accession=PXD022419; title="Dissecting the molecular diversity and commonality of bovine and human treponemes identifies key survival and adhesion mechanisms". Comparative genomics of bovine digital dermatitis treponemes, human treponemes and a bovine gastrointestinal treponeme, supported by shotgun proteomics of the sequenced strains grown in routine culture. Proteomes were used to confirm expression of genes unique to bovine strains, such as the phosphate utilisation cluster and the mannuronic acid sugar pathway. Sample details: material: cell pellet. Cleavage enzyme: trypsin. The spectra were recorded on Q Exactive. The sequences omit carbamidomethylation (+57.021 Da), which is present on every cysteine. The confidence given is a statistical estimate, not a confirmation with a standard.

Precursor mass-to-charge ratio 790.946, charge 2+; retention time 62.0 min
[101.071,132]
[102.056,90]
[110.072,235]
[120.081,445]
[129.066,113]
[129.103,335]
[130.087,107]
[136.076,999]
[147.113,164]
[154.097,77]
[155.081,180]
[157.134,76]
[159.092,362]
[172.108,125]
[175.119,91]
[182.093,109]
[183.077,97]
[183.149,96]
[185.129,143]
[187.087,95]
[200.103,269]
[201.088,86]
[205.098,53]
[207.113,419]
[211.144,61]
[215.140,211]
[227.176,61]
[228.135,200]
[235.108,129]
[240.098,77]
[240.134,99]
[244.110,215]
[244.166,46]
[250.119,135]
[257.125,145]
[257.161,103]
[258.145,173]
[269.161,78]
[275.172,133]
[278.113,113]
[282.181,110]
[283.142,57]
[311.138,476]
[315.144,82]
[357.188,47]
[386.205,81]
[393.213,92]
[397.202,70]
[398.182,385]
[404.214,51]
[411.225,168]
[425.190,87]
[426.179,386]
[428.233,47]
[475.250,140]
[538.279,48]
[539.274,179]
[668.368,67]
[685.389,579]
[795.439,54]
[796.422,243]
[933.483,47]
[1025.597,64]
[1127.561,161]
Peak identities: y(1) +K (147.113) | y(2) +Q (275.172) | y(3) +E (404.214) | y(4) +A (475.250) | y(6) +PL (685.389) | y(9) +LVQ (1025.597) | b(2) +QA (200.103) | b(3) +G (257.125) | y(1)-H2O (129.103) | y(1)-NH3 (130.087) | y(2)-H2O (257.161) | y(2)-NH3 (258.145) | y(3)-H2O (386.205) | y(6)-NH3 (668.368) | y(7)-H2O (795.439) | y(7)-NH3 (796.422) | b(2)-H2O (182.093) | b(2)-NH3 (183.077) | b(3)-NH3 (240.098) | b(4)-H2O (425.190) | b(4)-NH3 (426.179) | b(5)-H2O (538.279) | a(1) (101.071) | a(2) (172.108) | internal-PLA (282.181) | internal-AGW (315.144) | internal-PLAE (411.225) | internal-AGWL (428.233) | Imm-E (102.056) | Imm-W (159.092)
Suggested sequence: QAGWLLVQPLAEQK (very high, 99%)
Chemical formula: C73H117N19O20
Calculated monoisotopic mass: 1579.8722 Da
Bonds covered: 8 of 13
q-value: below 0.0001
From protein: Transglutaminase-like domain-containing protein (HMPREF9195_02335, A0AA87TDW8)
Measured neutral mass: 1579.877 Da